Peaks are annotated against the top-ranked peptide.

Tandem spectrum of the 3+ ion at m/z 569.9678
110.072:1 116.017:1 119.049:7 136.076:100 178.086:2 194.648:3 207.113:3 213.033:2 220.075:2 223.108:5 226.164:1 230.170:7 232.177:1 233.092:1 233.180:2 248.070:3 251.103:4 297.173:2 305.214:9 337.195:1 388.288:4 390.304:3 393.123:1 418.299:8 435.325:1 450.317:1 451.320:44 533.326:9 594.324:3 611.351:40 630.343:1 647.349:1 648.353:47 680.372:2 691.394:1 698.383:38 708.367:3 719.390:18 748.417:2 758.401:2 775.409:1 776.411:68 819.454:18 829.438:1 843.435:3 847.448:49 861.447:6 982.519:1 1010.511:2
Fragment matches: 451.320 is y1; 226.164 is y1++; 611.351 is y2; 698.383 is y3; 861.447 is y4; 418.299 is b1; 533.326 is b2; 648.353 is b3; 719.390 is b4; 776.411 is b5; 847.448 is b6; 1010.511 is b7; 594.324 is y2-NH3; 680.372 is y3-H2O; 843.435 is y4-H2O; 630.343 is b3-H2O; 758.401 is b5-H2O; 829.438 is b6-H2O; 390.304 is a1; 691.394 is a4; 748.417 is a5; 819.454 is a6; 982.519 is a7; 220.075 is int SC(cam)-CO; 223.108 is int YS-CO; 233.092 is int YS-H2O; 248.070 is int SC(cam); 251.103 is int YS; 136.076 is imm(Y); 305.214 is intact tag
Match: (tmtpro)-LDDAGAYSC(cam)K(tmtpro)
ID confidence: 0.99
Runners-up: -
Mods: a TMTpro tag on the N-terminus, carbamidomethylation on C9 and a TMTpro tag on K10
Formula: C61[13C]14H120N14[15N]4O24S
Theoretical neutral mass: 1706.8795 Da
Backbone bonds with an ion: 9 of 9
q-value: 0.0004
Species: Python bivittatus
Order not shown by the fragments: none

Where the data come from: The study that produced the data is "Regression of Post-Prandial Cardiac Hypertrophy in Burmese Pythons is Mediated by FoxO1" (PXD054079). The sample derives from Python bivittatus. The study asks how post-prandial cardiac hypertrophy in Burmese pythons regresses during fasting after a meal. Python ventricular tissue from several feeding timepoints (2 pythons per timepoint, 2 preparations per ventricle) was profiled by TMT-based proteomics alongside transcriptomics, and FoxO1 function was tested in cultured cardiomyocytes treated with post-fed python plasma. Sample conditions: material: heart ventricle tissue; mixed: pooled feeding timepoints (TMT multiplex). Digestion protease: trypsin. Instrument used: Q Exactive HF-X. Where isotope peaks gave a fragment's charge, it was converted to its singly charged m/z.